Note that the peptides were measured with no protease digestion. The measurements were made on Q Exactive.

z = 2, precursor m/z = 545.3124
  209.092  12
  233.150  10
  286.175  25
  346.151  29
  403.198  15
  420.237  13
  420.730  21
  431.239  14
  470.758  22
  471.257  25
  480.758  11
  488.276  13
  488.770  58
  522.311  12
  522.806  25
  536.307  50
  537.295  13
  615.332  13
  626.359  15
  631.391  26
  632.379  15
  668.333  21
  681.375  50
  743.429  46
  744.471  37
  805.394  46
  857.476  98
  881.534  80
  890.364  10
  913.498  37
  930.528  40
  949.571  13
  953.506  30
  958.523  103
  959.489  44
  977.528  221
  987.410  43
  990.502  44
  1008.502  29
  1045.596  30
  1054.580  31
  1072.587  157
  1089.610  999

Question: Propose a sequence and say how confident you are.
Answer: (pyro)-QPHLRKNTL (99%)

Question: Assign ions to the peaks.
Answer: b2 (209.09), y2 (233.15), b3 (346.15), b7-H2O^2 (420.24), b7-NH3^2 (420.73), b8-H2O^2 (470.76), b8-NH3^2 (471.26), precursor-H2O^2 (536.31), b5 (615.33), y5 (631.39), b6 (743.43), y6 (744.47), b7 (857.48), y7 (881.53), a8 (930.53), b8 (958.52), precursor (1089.61)

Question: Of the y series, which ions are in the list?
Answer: y2, y5, y6 and y7.

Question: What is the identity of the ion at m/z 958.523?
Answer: That peak, m/z 958.523, is b8: the first 8 residues (QPHLRKNT), charge 1+.

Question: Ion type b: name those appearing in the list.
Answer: b2, b3, b5, b6, b7 and b8.